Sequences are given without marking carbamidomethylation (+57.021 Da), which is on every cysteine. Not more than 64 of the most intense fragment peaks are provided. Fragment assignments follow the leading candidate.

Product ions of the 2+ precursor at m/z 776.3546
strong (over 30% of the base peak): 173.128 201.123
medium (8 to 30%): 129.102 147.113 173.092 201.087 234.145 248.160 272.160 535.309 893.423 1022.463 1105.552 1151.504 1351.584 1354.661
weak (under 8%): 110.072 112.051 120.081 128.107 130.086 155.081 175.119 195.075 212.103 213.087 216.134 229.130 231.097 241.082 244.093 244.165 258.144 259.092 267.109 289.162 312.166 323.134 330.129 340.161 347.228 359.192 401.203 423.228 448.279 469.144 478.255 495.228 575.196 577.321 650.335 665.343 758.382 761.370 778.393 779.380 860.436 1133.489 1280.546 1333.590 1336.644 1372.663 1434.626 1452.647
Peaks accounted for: 147.11 y1 +K, 234.15 y2 +S, 347.23 y3 +L, 448.28 y4 +T, 535.31 y5 +S, 650.34 y6 +D, 778.39 y7 +Q, 893.42 y8 +D, 1022.46 y9 +E, 1151.50 y10 +E, 1280.55 y11 +E, 1351.58 y12 +A, 201.12 b2 +TV, 272.16 b3 +A, 401.20 b4 +E, 129.10 y1-H2O, 130.09 y1-NH3, 216.13 y2-H2O, 761.37 y7-NH3, 1133.49 y10-H2O, 173.13 a2, 244.17 a3, 173.09 internal-AE-CO, 201.09 internal-AE, 231.10 internal-EE-CO, 241.08 internal-EE-H2O, 244.09 internal-DQ, 259.09 internal-EE, 330.13 internal-AEE
Likeliest peptide: TVAEEEDQDSTLSK
Assignment confidence: 0.99
Modifications: none | Molecular formula: C62H102N16O30 | Calculated mass: 1550.6948 Da | Precursor error: -0.1 ppm | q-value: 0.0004 | Measured neutral mass: 1550.695 Da

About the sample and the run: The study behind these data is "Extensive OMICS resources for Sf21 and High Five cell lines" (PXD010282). Species in the dataset: Spodoptera frugiperda and Trichoplusia ni. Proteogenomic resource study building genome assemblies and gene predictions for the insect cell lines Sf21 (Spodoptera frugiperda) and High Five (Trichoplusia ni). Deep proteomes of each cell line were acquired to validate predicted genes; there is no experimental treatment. Conditions of this sample: strain: Sf21; material: cells; extract: tryptic peptides, high pH reversed-phase prefractionated; method: MaxQuant Andromeda peak list, HCD FTMS. The digest was prepared with trypsin. Fragment m/z values are singly charged equivalents where a charge could be assigned, and as recorded otherwise.